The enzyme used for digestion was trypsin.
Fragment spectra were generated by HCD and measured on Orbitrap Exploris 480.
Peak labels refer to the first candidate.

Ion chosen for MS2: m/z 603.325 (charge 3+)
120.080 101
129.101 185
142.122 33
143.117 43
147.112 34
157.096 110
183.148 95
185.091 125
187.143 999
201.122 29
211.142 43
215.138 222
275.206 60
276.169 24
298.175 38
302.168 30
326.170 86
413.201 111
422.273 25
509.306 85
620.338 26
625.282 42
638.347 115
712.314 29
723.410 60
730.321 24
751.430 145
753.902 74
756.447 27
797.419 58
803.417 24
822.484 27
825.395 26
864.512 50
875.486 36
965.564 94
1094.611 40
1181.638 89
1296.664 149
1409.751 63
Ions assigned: y1 +K (147.112), y2 +K (275.206), y3 +F (422.273), y4 +S (509.306), y5 +E (638.347), y6 +I (751.430), y7 +I (864.512), y8 +T (965.564), y9 +E (1094.611), y10 +S (1181.638), y11 +D (1296.664), y12 +L (1409.751), y13++ +P (753.902), y14++ +S (797.419), b2 +TI (215.138), b3 +S (302.168), y1-H2O (129.101), y5-H2O (620.338), b8-H2O (825.395), a2 (187.143), int. SP-CO (157.096), int. PL-CO (183.148), int. SP (185.091), int. IS (201.122), int. PL (211.142), int. FK (276.169), int. ISP (298.175), int. PLD (326.170), int. SPLD (413.201), F immonium (120.080)
Top hit: TISPLDSETIIESFKK - 0.99
Mods: none
Molecular formula: C81H134N18O28
Neutral mass: 1806.953 Da